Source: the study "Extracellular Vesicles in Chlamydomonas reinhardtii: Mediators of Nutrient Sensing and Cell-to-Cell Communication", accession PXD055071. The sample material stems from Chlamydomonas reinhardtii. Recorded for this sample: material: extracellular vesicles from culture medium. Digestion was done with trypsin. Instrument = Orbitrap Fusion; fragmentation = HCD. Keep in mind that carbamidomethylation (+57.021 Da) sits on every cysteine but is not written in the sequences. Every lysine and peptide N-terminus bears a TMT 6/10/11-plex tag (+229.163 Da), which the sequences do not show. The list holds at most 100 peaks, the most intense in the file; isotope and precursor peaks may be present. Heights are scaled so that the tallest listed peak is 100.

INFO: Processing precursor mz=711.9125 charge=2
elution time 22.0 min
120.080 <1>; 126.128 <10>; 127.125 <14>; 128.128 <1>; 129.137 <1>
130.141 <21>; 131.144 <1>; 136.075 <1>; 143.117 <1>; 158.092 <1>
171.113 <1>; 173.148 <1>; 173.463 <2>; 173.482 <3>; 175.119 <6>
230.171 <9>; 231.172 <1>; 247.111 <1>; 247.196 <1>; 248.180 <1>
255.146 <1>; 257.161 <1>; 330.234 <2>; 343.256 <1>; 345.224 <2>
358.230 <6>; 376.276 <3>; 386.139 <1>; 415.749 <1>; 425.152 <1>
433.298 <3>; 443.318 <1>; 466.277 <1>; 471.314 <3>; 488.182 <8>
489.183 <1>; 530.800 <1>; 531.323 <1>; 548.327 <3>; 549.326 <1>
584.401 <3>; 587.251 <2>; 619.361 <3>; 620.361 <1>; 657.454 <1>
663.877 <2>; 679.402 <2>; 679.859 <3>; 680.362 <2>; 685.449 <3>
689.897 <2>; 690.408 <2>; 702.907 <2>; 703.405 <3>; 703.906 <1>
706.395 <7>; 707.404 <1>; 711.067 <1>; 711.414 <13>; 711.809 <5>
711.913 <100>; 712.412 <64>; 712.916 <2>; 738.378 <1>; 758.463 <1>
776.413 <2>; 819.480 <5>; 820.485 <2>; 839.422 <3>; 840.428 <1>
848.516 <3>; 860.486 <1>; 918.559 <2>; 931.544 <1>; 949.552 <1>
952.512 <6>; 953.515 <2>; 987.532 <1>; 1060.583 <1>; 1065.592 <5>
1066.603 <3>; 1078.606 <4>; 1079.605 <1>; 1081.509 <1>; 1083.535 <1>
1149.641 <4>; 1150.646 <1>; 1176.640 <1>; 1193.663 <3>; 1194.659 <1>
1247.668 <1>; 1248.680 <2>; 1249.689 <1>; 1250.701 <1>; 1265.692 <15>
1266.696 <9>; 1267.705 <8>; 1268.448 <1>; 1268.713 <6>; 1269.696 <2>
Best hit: QILTYTEAVR
Probability correct: 0.99
Calculated mass: 1421.8081 Da | Precursor error: +1.6 ppm | Bond coverage: 9 of 9 | Protein match: Uncharacterized protein (CHLRE_12g513500v5, A0A2K3D3K4) | Taxon: Chlamydomonas reinhardtii | Precursor neutral mass: 1421.810 Da | Residues the ladder does not order: none
Ion assignments: 175.119 y1, 345.224 y3, 738.378 y6, 839.422 y7, 952.512 y8, 1065.592 y9, 358.230 b1, 471.314 b2, 584.401 b3, 685.449 b4, 848.516 b5, 949.552 b6, 1078.606 b7, 1149.641 b8, 1248.680 b9, 158.092 y1-NH3, 257.161 y2-NH3, 931.544 b6-H2O, 1060.583 b7-H2O, 330.234 a1, 443.318 a2, 657.454 a4, 702.907 p-H2O^2, 703.405 p-NH3^2, 711.913 p^2, 136.075 imm. Y, 230.171 whole tag, 126.128 reporter, 127.125 reporter, 128.128 reporter, 129.137 reporter, 130.141 reporter, 131.144 reporter, 231.172 whole tag 13C, 703.906 p-NH3^2 13C, 712.412 p^2 13C, 712.916 p^2 13C2, 840.428 y7 13C, 953.515 y8 13C, 1066.603 y9 13C, 1079.605 b7 13C, 1150.646 b8 13C, 1249.689 b9 13C, 1250.701 b9 13C2